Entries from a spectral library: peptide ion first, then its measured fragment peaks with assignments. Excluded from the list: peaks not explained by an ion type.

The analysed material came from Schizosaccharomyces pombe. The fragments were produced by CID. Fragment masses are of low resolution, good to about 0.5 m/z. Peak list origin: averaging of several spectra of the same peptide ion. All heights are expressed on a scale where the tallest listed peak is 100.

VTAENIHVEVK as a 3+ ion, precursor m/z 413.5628
173.2 3 a2+
201.2 6 b2+
246.2 5 y2+
407.6 2 p-H2O+++
474.3 1 y4+
484.4 3 y8++
488.4 5 b9-H2O++
519.9 100 y9++
561.5 3 y10-H2O++
570.5 38 y10++
Conf.: 99%

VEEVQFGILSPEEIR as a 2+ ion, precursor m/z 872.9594
288.3 2 y2+
358.2 2 b3+
417.3 2 y3+
457.3 3 b4+
585.4 5 b5+
586.4 2 b5+ M+1
643.4 56 y5+
644.4 7 y5+ M+1
712.4 2 y6-H2O+
730.4 100 y6+
731.4 14 y6+ M+1
759.0 2 y13++
825.5 3 y7-H2O+
843.5 45 y7+
844.5 8 y7+ M+1
885.4 2 b8-NH3+
902.4 19 b8+
903.4 4 b8+ M+1
956.6 7 y8+
957.6 2 y8+ M+1
987.6 2 a9+
995.6 2 y9-H2O+
997.6 5 b9-H2O+
998.4 4 b9-H2O+ M+1
1013.6 26 y9+
1014.7 11 y9+ M+1
1015.5 53 b9+
1016.5 11 b9+ M+1
1084.5 11 b10-H2O+
1085.4 4 b10-H2O+ M+1
1102.5 23 b10+
1103.5 6 b10+ M+1
1142.7 3 y10-H2O+
1160.6 18 y10+
1161.7 5 y10+ M+1
1288.7 8 y11+
1289.6 5 y11+ M+1
1457.6 3 b13+
1570.7 5 b14+
1571.8 2 b14+ M+1
Conf.: 99%